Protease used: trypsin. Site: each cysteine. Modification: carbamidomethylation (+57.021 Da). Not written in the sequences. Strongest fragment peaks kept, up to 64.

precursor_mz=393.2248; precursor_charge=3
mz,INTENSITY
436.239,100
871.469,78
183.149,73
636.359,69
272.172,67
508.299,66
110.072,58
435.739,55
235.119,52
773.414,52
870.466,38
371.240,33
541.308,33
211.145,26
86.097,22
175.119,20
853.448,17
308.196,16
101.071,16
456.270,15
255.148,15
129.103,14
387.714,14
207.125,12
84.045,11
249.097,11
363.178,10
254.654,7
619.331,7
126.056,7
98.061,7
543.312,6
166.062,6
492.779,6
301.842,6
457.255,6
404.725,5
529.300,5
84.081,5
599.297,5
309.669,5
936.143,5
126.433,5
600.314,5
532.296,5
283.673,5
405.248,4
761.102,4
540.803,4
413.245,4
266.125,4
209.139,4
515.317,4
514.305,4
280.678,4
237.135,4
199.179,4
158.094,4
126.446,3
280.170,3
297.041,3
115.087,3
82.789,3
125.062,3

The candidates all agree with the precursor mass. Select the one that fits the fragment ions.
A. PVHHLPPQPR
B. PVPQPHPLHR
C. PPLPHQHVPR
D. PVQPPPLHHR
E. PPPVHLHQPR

Chosen: C (PPLPHQHVPR). The b and y ions that match come to 3 for A, 2 for B, 12 for C, 2 for D and 3 for E.

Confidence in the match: 99%
Peak labels:
mz,ion
183.149,int(PL-CO)
636.359,y5
272.172,y2
508.299,y4
110.072,imm(H)
435.739,y7²⁺
235.119,int(PH)
773.414,y6
870.466,y7
371.240,y3
211.145,int(PL)
86.097,imm(L/I)
175.119,y1
853.448,y7-NH3
308.196,b3
101.071,imm(Q)
255.148,y2-NH3
207.125,int(PH-CO)
84.045,imm(Q-NH3)
363.178,int(PHQ)
254.654,y4²⁺
619.331,y5-NH3
532.296,y9-NH3²⁺
405.248,b4
540.803,y9²⁺
266.125,int(HQ)
209.139,int(HV-CO)
237.135,int(HV)
158.094,y1-NH3